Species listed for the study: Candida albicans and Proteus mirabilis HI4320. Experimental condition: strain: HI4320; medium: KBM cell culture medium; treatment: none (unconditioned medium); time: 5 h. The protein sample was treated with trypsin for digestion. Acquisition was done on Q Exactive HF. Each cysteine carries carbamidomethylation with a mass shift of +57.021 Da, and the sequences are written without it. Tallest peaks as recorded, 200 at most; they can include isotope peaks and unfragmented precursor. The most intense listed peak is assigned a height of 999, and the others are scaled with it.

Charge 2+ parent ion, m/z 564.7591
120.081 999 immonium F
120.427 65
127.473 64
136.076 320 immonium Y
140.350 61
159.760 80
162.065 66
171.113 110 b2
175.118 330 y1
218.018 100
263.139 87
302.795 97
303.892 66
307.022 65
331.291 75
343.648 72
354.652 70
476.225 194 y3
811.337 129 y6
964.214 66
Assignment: LGFGYDWDR, 0.99
Mods: none; Chemical formula: C53H69N13O15; Matched intensity: 67%; Backbone bonds with an ion: 4 of 8; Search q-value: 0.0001; Source protein: Leucine--tRNA ligase (leuS, B4EV14); Position in protein: 115-123; Organism: Proteus mirabilis; Measured neutral mass: 1127.504 Da